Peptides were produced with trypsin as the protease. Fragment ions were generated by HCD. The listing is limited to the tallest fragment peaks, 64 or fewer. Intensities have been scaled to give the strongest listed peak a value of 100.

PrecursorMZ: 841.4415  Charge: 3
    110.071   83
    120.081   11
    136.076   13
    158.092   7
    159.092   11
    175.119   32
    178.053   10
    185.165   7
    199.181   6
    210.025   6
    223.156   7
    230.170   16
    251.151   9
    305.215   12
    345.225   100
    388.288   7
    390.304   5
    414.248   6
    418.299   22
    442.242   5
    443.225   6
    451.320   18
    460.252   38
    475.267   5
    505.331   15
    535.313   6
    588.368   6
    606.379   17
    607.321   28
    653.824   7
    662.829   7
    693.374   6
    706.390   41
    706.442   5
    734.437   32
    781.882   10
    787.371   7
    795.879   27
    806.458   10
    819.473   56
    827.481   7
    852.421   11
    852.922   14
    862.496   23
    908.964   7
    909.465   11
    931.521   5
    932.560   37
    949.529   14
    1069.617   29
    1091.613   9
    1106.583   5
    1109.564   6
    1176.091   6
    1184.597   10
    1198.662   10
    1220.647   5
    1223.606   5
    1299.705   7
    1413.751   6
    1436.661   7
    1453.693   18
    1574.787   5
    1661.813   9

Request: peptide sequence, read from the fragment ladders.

The precursor at m/z 841.4415 with charge 3+ has a neutral mass of 2521.303 Da.

y series | from C-terminus | start H2O + H+ (19.018):
y1 175.119: +156.101 = R
y3 345.225: +170.106 = maybe A + V, or G + L/I; order not shown
y4 460.252: +115.027 = perhaps D
y5 607.321: +147.069 = F
y6 706.390: +99.069 = V
y7 819.473: +113.083 = L/I
y8 932.560: +113.087 = L/I
y9 1069.617: +137.057 = H
y10 1198.662: +129.045 = E
y11 1299.705: +101.043 = T
y12 1413.751: +114.046 = N
Subtract the last y ion from the whole peptide (MH+): 1108.56 = unidentified residues

The b-ion series, read from the N-terminus, with a start of 1.007 (one proton):
b1 418.299: +417.292 = L/I with the terminal +304.21
b2 505.331: +87.032 = S
b3 606.379: +101.048 = T
b4 734.437: +128.058 = Q
b5 862.496: +128.059 = Q
b6 949.529: +87.033 = S
b7 1109.564: +160.035 = C(+57.02)
b8 1223.606: +114.042 = N
b10 1453.693: +230.087 = maybe E + T; order not shown

So far the sequence reads (+304.21)-LSTQQSC(+57.02)NTEHLLVF[gap 115.027][gap 170.106]R, with masses in place of the unread parts. Read L as L or I.

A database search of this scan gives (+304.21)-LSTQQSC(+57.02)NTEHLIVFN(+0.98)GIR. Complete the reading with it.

N(+0.98) weighs 115.027, for the gap of 115.027.
GI weighs 170.106, for the gap of 170.106.
Calculated mass 2521.292 Da; observed 2521.303 Da.

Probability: 99%
Identified fragments: 110.071 = imm(H), 120.081 = imm(F), 158.092 = y1-NH3, 175.119 = y1, 223.156 = internal HL-CO, 251.151 = internal HL, 305.215 = tag ion, 345.225 = y3, 390.304 = a1, 418.299 = b1, 442.242 = y4-H2O, 443.225 = y4-NH3, 460.252 = y4, 505.331 = b2, 535.313 = y9 2+, 588.368 = b3-H2O, 606.379 = b3, 607.321 = y5, 706.390 = y6, 706.442 = a4, 734.437 = b4, 787.371 = b11-NH3 2+, 795.879 = b11 2+, 819.473 = y7, 852.421 = b12 2+, 852.922 = b12 2+ isotope, 862.496 = b5, 908.964 = b13 2+, 909.465 = b13 2+ isotope, 931.521 = b6-H2O, 932.560 = y8, 949.529 = b6, 1069.617 = y9, 1109.564 = b7, 1198.662 = y10, 1223.606 = b8, 1299.705 = y11, 1413.751 = y12, 1436.661 = b10-NH3, 1453.693 = b10